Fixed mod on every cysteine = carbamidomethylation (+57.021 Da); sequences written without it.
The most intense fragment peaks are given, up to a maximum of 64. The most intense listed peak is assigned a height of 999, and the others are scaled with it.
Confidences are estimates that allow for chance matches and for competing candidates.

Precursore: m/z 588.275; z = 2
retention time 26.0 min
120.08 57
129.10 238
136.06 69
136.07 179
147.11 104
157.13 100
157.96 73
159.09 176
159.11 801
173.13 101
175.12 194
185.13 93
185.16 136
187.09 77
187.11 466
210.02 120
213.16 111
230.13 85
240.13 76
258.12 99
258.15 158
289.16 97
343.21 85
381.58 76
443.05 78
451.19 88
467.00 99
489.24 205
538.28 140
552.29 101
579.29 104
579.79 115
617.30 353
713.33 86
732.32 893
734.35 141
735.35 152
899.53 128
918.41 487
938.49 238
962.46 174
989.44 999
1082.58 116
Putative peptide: SVAWDQAENR, 99%
Modifications: none; Monoisotopic mass: 1174.5367 Da; Share of listed intensity explained: 59%; Measured neutral mass: 1174.535 Da; Order taken from the database: S1-V2, A7-E8
Fragment ions: 175.12 [y1 +R], 289.16 [y2 +N], 489.24 [y4 +AE], 617.30 [y5 +Q], 732.32 [y6 +D], 918.41 [y7 +W], 989.44 [y8 +A], 187.11 [b2 +SV], 258.15 [b3 +A], 451.19 [y7-NH3++], 240.13 [b3-H2O], 159.11 [a2], 159.09 [imm W]

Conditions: Enzymatic digestion was performed using trypsin. Mass spectrometer LTQ Orbitrap Elite, fragmentation HCD.